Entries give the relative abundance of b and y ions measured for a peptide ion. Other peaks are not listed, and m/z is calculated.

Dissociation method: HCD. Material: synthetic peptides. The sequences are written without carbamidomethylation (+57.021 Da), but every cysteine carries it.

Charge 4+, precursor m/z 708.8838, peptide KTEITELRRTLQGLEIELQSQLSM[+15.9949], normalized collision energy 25
166.05	567	y1
253.09	999	y2
366.17	212	y3
494.23	35	y4
564.33	45	b9^2
581.26	62	y5
590.34	31	b15^3
671.04	78	b17^3
708.74	52	b18^3
751.43	78	b19^3
780.44	93	b20^3
823.12	74	b21^3
860.82	91	b22^3
885.00	17	b15^2
889.83	41	b23^3
941.54	15	b16^2
1006.06	37	b17^2
1062.60	43	b18^2
1126.63	21	b19^2
1127.65	89	b9

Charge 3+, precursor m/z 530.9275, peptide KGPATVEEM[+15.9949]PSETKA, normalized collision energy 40
186.12	64	b2
218.15	276	y2
277.67	14	b6^2
283.18	12	b3
316.67	368	y6^2
319.20	332	y3
342.19	25	b7^2
354.21	130	b4
390.18	47	y7^2
406.71	15	b8^2
448.24	152	y4
455.26	260	b5
535.27	264	y5
554.33	439	b6
632.33	999	y6
683.37	426	b7
779.36	44	y7
812.41	552	b8
908.40	20	y8
959.45	34	b9
1037.45	8	y9

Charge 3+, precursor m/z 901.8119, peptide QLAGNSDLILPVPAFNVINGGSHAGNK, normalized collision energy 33
147.11	94	y1
242.15	192	b2
313.19	117	b3
318.18	84	y3
389.21	147	y4
526.27	116	y5
527.28	80	y11^2
670.33	65	y7
686.31	120	b7
727.35	298	y8
741.88	999	y15^2
799.39	150	b8
839.94	308	y17^2
841.39	464	y9
896.48	239	y18^2
912.48	260	b9
954.48	483	y10
1025.56	195	b10
1053.54	141	y11
1167.59	210	y12
1314.65	76	y13
1482.74	479	y15
1678.87	168	y17

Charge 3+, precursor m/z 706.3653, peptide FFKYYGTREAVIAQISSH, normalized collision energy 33
156.08	999	y1
243.11	365	y2
295.14	77	b2
330.14	355	y3
423.24	27	b3
443.22	130	y4
532.27	9	b8^2
571.28	42	y5
586.30	115	b4
596.79	7	b9^2
632.31	47	b10^2
642.32	130	y6
656.35	10	y12^2
681.85	68	b11^2
684.87	91	y13^2
738.39	42	b12^2
749.37	22	b5
755.40	54	y7
766.40	198	y14^2
773.91	29	b13^2
837.94	32	b14^2
847.93	271	y15^2
854.47	13	y8
911.98	111	y16^2
985.51	15	y17^2
1054.55	27	y10
1063.54	8	b8
1263.62	10	b10
1362.68	25	b11
1475.77	11	b12
1546.81	18	b13

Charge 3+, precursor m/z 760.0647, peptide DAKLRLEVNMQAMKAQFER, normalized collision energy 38
175.12	999	y1
187.07	110	b2
226.12	658	y3^2
304.16	94	y2
315.17	38	b3
389.71	125	y6^2
413.74	110	b7^2
428.25	349	b4
451.23	185	y3
455.23	76	y7^2
463.28	150	b8^2
490.75	53	y8^2
520.30	256	b9^2
579.29	280	y4
584.35	162	b5
585.82	134	b10^2
649.85	73	b11^2
650.33	986	y5
697.44	63	b6
778.42	586	y6
826.48	251	b7
909.46	525	y7
925.55	198	b8
925.97	57	y15^2
980.50	537	y8
982.51	91	y16^2
1039.59	353	b9
1108.56	191	y9
1170.63	94	b10
1239.60	60	y10

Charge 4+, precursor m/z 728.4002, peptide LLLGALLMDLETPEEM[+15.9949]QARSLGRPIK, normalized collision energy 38
147.11	71	y1
227.18	923	b2
340.26	97	b3
357.25	109	y3
397.28	51	b4
468.32	518	b5
499.32	37	y9^2
543.29	415	y14^3
563.35	27	y10^2
570.37	39	y5
576.97	36	y15^3
581.40	388	b6
636.86	106	y11^2
683.46	28	y6
694.49	167	b7
701.39	235	y12^2
765.91	206	y13^2
814.43	999	y14^2
864.96	319	y15^2
929.48	222	y16^2
940.55	181	b9
986.02	117	y17^2
1043.53	129	y18^2
1109.05	107	y19^2
1165.60	49	y20^2

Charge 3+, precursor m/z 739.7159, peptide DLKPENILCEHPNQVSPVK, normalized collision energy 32
147.11	179	y1
229.12	38	b2
246.18	27	y2
343.23	296	y3
357.21	25	b3
430.27	205	y4
434.75	61	y8^2
503.28	31	y9^2
529.33	37	y5
542.28	5	b9^2
567.80	7	y10^2
583.31	14	b5
647.81	43	y11^2
657.39	21	y6
675.33	24	b11^2
697.35	30	b6
704.36	69	y12^2
760.90	44	y13^2
771.44	39	y7
780.88	25	b13^2
810.44	44	b7
817.92	117	y14^2
844.91	54	b14^2
868.49	465	y8
882.44	70	y15^2
894.44	30	b15^2
930.97	999	y16^2
937.96	38	b16^2
986.48	17	b17^2
995.01	46	y17^2
1005.55	89	y9
1036.02	9	b18^2
1083.55	7	b9
1134.59	65	y10
1212.59	26	b10
1294.62	142	y11
1349.65	17	b11
1407.70	94	y12
1634.83	7	y14